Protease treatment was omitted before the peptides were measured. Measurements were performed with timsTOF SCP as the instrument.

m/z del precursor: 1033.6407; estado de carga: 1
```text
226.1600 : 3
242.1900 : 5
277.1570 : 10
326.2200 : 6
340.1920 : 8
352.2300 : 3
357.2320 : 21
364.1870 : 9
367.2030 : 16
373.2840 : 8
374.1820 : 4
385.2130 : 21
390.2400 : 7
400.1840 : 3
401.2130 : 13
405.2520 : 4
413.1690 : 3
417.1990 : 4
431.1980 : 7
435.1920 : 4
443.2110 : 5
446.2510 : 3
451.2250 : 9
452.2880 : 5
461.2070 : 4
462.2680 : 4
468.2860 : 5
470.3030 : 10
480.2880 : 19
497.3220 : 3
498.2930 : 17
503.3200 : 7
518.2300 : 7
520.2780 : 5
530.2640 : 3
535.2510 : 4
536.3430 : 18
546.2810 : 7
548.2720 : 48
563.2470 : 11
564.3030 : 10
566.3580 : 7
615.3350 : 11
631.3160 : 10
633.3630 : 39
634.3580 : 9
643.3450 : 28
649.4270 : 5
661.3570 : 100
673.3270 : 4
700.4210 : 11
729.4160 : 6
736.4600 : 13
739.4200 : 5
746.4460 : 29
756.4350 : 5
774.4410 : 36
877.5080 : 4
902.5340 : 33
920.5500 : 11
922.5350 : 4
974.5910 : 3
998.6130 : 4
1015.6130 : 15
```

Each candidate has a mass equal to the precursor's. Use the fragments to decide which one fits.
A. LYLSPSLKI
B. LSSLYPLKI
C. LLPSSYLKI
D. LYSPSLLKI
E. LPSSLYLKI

It's E: LPSSLYLKI.

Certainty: confident, 99%
Marked peaks:
661.3570: b6
548.2720: internal PSSLY
633.3630: a6
774.4410: b7
902.5340: b8
746.4460: a7
643.3450: b6-H2O
385.2130: b4
480.2880: b5-H2O
536.3430: y4
498.2930: b5
367.2030: b4-H2O
1015.6130: parent-H2O
736.4600: y6
920.5500: y8
470.3030: a5
277.1570: internal LY
634.3580: a6 isotope
364.1870: internal SLY
451.2250: internal SSLY
373.2840: y3
390.2400: internal LYL
242.1900: y2-H2O
649.4270: y5
756.4350: b7-H2O
405.2520: internal YLK